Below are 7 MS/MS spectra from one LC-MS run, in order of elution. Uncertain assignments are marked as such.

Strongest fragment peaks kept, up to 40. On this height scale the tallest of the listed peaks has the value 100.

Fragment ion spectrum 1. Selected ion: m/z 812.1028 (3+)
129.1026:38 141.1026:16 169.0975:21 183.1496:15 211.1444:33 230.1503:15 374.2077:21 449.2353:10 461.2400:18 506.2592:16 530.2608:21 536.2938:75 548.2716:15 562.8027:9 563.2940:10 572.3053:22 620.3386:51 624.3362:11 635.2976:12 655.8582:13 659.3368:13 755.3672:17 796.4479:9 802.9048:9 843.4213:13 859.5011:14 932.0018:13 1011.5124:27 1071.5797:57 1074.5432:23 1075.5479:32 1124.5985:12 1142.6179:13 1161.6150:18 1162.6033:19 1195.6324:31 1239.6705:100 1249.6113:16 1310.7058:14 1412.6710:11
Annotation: y7 at 859.5011; y9 at 1071.5797; y9(2+) at 536.2938; y10 at 1142.6179; y11 at 1239.6705; y11(2+) at 620.3386; y12 at 1310.7058; y12(2+) at 655.8582; y15(2+) at 796.4479; y18(2+) at 932.0018; b2 at 230.1503; b5 at 572.3053; b6 at 659.3368; b8 at 843.4213; b10 at 1011.5124; b10(2+) at 506.2592; b11 at 1124.5985; b11(2+) at 562.8027; b12 at 1195.6324; y1-H2O at 129.1026; y10-NH3(2+) at 563.2940; internal PA-CO at 141.1026; internal PA at 169.0975
Sequences that fit:
1. TKQDVSPSPALAPAPDSVEQLRK	90%
Mods: none | Precursor mass error: +0.1 ppm | Order not fixed by the main ion series: T1-K2, Q3-V5, P7-S8, P9-A10, P15-D16, S17-K23

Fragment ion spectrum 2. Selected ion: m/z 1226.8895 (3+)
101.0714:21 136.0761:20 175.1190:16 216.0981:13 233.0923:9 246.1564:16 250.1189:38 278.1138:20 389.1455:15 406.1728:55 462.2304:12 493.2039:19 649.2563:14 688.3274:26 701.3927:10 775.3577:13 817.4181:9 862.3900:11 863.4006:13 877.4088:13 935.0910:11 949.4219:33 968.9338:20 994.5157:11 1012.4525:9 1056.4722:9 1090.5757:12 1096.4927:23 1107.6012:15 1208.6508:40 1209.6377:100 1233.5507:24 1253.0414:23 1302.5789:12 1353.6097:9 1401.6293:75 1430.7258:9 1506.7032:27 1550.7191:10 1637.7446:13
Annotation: y1 at 175.1190; y2 at 246.1564; y4 at 462.2304; y6 at 688.3274; y7 at 775.3577; y8 at 862.3900; y9 at 949.4219; y10 at 1096.4927; y11 at 1233.5507; y17(2+) at 968.9338; y18(2+) at 1012.4525; y23(2+) at 1253.0414; y24(2+) at 1302.5789; y26(2+) at 1401.6293; y28(2+) at 1506.7032; b2 at 278.1138; b3 at 406.1728; b4 at 493.2039; b8 at 877.4088; b3-NH3 at 389.1455; b6-H2O at 649.2563; b15-H2O at 1550.7191; b16-H2O at 1637.7446; a2 at 250.1189; internal QS at 216.0981; imm Q at 101.0714; imm Y at 136.0761
Sequences that fit:
1. NYQSSSPLPTVGSSYSSPDYSLQHFSSSPESQ[Deamidated]AR	99%
Mods: deamidation on Q32 | Precursor mass error: +2.0 ppm | Order not fixed by the main ion series: N1-Y2, P7-L8, P9-T10, G12-S16, P18-Q23, P29-E30, S31-Q32

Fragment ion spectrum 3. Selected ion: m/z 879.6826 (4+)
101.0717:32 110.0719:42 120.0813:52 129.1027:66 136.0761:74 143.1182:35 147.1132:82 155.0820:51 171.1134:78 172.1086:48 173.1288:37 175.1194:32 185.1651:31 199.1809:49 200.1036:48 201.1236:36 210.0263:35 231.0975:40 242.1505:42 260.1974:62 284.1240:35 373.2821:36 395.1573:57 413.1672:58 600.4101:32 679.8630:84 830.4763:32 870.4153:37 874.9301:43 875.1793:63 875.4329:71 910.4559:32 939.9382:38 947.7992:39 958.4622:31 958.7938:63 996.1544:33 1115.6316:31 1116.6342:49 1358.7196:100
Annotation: y1 at 147.1132; y12 at 1358.7196; y12(2+) at 679.8630; y16(2+) at 910.4559; y24(3+) at 958.4622; y25(3+) at 996.1544; b2 at 200.1036; y1-H2O at 129.1027; b3-NH3 at 284.1240; b4-NH3 at 413.1672; b16-H2O(2+) at 939.9382; a1 at 101.0717; a2 at 172.1086; prec-H2O(4+) at 874.9301; prec-NH3(4+) at 875.1793; internal LS-CO at 173.1288; internal LS at 201.1236; internal TE at 231.0975; imm H at 110.0719; imm F at 120.0813; imm Y at 136.0761; prec-NH3(4+) iso1 at 875.4329; y24(3+) iso1 at 958.7938
Sequences that fit:
1. QATEVLNEYFYSHLSNPYPSEEAKEELAKK as its M+1 isotope	60%

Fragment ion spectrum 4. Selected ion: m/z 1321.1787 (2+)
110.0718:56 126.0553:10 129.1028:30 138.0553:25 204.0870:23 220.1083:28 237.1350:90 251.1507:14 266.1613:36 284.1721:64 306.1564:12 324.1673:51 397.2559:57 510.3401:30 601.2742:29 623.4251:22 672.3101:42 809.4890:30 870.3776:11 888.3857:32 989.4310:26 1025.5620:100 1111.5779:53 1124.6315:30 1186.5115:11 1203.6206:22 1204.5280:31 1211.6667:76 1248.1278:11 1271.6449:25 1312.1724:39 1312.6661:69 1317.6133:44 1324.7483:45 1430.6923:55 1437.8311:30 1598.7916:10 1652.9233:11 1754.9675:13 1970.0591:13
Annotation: y2 at 284.1721; y3 at 397.2559; y4 at 510.3401; y5 at 623.4251; y7 at 809.4890; y9 at 1025.5620; y10 at 1124.6315; y11 at 1211.6667; y12 at 1324.7483; y13 at 1437.8311; y15 at 1652.9233; y18 at 1970.0591; y23(2+) at 1271.6449; b2 at 237.1350; b3 at 324.1673; b5 at 601.2742; b6 at 672.3101; b8 at 888.3857; b9 at 989.4310; b11 at 1204.5280; b12 at 1317.6133; b13 at 1430.6923; b23(2+) at 1248.1278; y1-H2O at 129.1028; y2-H2O at 266.1613; b3-H2O at 306.1564; b8-H2O at 870.3776; b11-H2O at 1186.5115; b15-H2O at 1598.7916; prec-H2O(2+) at 1312.1724; prec-NH3(2+) at 1312.6661; internal LH at 251.1507; imm H at 110.0718
Sequences that fit:
1. VHSYNASETSQLLSVSEGELILHK	99%
Mods: none | Precursor mass error: +1.3 ppm | Order not fixed by the main ion series: Y4-N5, S7-E8, S10-Q11, S16-E17, G18-E19

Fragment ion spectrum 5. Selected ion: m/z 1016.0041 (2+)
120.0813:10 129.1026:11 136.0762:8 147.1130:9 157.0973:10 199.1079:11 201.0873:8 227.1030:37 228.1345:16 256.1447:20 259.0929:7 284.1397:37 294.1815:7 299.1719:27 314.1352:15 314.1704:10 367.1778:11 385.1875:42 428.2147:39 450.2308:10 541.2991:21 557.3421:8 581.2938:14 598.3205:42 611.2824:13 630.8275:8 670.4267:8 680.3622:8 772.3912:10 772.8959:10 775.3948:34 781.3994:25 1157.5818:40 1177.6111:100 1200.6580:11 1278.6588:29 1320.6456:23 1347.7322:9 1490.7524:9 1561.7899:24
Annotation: y1 at 147.1130; y2 at 294.1815; y5 at 581.2938; y6 at 680.3622; y11 at 1177.6111; y12 at 1278.6588; y14 at 1561.7899; y14(2+) at 781.3994; b1 at 157.0973; y12-H2O(2+) at 630.8275; y14-H2O(2+) at 772.3912; a1 at 129.1026; internal SPE at 314.1352; internal PWT-H2O at 367.1778; internal PWT at 385.1875; internal PEPWT at 611.2824; imm F at 120.0813; y14-H2O(2+) iso1 at 772.8959
Sequences that fit:
1. [Carbamyl]-LSPEPWTPETGLVTDAFK	90%
Mods: carbamylation on the N-terminus | Precursor mass error: -3.0 ppm | Order not fixed by the main ion series: S2-E4, P5-W6, P8-L12, T14-A16

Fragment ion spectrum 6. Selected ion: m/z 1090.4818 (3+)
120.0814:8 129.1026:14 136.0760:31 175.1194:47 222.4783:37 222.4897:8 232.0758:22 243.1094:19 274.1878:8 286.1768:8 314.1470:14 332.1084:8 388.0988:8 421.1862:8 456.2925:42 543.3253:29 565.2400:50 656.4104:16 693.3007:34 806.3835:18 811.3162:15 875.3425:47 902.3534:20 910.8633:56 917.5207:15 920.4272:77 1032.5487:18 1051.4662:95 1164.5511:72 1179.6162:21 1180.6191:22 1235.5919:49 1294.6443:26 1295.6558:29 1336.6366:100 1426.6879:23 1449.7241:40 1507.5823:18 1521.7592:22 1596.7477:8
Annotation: y1 at 175.1194; y3 at 421.1862; y5 at 565.2400; y6 at 693.3007; y7 at 806.3835; y8 at 920.4272; y9 at 1051.4662; y10 at 1164.5511; y11 at 1235.5919; y12 at 1336.6366; y13 at 1449.7241; b2 at 232.0758; b12 at 1507.5823; b13(2+) at 811.3162; b14(2+) at 875.3425; b15(2+) at 910.8633; b15-NH3(2+) at 902.3534; internal NQ at 243.1094; internal AIT at 286.1768; internal NQA at 314.1470
Sequences that fit:
1. AC[Carbamidomethyl]SEEQEDREC[Carbamidomethyl]LNQAITALMNLQGSMDR	99%
Mods: carbamidomethylation on C2 and carbamidomethylation on C11 | Precursor mass error: +0.6 ppm | Order not fixed by the main ion series: A1-C2, S3-L12, G24-S25, M26-D27

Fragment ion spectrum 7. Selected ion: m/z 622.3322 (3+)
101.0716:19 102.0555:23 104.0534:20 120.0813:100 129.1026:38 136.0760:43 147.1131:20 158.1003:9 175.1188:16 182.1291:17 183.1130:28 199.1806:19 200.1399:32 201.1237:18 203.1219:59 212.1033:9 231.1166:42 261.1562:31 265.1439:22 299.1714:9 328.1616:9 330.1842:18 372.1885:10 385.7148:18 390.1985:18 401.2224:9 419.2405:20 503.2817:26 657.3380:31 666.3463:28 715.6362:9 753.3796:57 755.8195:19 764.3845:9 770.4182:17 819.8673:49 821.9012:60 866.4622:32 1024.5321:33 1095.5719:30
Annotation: y1 at 147.1131; y2 at 261.1562; y3 at 390.1985; y4 at 503.2817; y5 at 666.3463; y6 at 753.3796; y7 at 866.4622; y9 at 1024.5321; y10 at 1095.5719; b2 at 231.1166; b3 at 330.1842; b4 at 401.2224; b6 at 657.3380; b7 at 770.4182; y1-H2O at 129.1026; y3-H2O at 372.1885; a2 at 203.1219; internal LS-H2O at 183.1130; internal LS at 201.1237; internal VAQ at 299.1714; internal AQQ at 328.1616; imm Q at 101.0716; imm E at 102.0555; imm M at 104.0534; imm Y at 136.0760
Sequences that fit:
1. MVVAQQLASALSYLENK	99%
Mods: none | Precursor mass error: -0.9 ppm | Order not fixed by the main ion series: M1-V2, S9-A10

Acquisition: The sample under study is from Homo sapiens. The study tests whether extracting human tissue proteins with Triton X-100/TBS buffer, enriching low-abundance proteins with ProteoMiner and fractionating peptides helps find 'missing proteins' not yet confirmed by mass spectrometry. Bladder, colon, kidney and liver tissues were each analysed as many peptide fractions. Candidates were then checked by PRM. The protease here was trypsin. Fragmentation type: HCD.